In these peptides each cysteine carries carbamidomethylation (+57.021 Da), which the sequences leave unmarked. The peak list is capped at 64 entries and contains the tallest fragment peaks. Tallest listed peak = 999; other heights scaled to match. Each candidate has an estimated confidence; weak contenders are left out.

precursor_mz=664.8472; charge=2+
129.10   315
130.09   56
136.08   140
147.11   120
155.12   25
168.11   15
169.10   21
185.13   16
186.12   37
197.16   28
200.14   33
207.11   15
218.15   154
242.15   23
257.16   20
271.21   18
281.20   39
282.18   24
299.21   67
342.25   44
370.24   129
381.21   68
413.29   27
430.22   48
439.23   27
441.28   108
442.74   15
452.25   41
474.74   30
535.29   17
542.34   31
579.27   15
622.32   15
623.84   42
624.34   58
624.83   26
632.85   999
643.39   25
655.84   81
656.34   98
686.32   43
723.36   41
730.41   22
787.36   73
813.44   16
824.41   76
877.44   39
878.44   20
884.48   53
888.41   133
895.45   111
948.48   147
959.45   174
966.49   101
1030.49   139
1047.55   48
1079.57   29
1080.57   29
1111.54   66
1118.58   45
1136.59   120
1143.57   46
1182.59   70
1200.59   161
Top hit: KGLAATTSM(ox)AYAK, probability 99%
Elemental formula: C57H97N15O19S
Monoisotopic mass: 1327.6806 Da
Precursor mass error: -0.6 ppm
Backbone bonds with an ion: 12 of 12
Organism: Homo sapiens
Neutral mass: 1327.680 Da
Stretches of unproven order: none
What each peak is:
129.10   315 <y(1)-H2O>
130.09   56 <y(1)-NH3>
136.08   140 <imm(Y)>
147.11   120 <y(1)>
155.12   25 <?>
168.11   15 <b(2)-H2O>
169.10   21 <b(2)-NH3>
185.13   16 <int(LA)>
186.12   37 <b(2)>
197.16   28 <?>
200.14   33 <y(2)-H2O>
207.11   15 <?>
218.15   154 <y(2)>
242.15   23 <int(GLA)>
257.16   20 <?>
271.21   18 <a(3)>
281.20   39 <b(3)-H2O>
282.18   24 <b(3)-NH3>
299.21   67 <b(3)>
342.25   44 <a(4)>
370.24   129 <b(4)>
381.21   68 <y(3)>
413.29   27 <a(5)>
430.22   48 <b(9)-H2O(2+)>
439.23   27 <b(9)(2+)>
441.28   108 <b(5)>
442.74   15 <?>
452.25   41 <y(4)>
474.74   30 <b(10)(2+)>
535.29   17 <y(5)-CH4SO>
542.34   31 <?>
579.27   15 <?>
622.32   15 <y(6)-CH4SO>
623.84   42 <?>
624.34   58 <?>
624.83   26 <?>
632.85   999 <parent-CH4SO(2+)>
643.39   25 <?>
655.84   81 <parent-H2O(2+)>
656.34   98 <parent-H2O(2+) M+1>
686.32   43 <y(6)>
723.36   41 <y(7)-CH4SO>
730.41   22 <b(8)>
787.36   73 <y(7)>
813.44   16 <b(9)-CH4SO>
824.41   76 <y(8)-CH4SO>
877.44   39 <b(9)>
878.44   20 <?>
884.48   53 <b(10)-CH4SO>
888.41   133 <y(8)>
895.45   111 <y(9)-CH4SO>
948.48   147 <b(10)>
959.45   174 <y(9)>
966.49   101 <y(10)-CH4SO>
1030.49   139 <y(10)>
1047.55   48 <b(11)-CH4SO>
1079.57   29 <y(11)-CH4SO>
1080.57   29 <y(11)-CH4SO M+1>
1111.54   66 <b(11)>
1118.58   45 <b(12)-CH4SO>
1136.59   120 <y(12)-CH4SO>
1143.57   46 <y(11)>
1182.59   70 <b(12)>
1200.59   161 <y(12)>

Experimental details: Sample source (organism): Homo sapiens. The sample was digested using trypsin. Note that fragmentation was by HCD.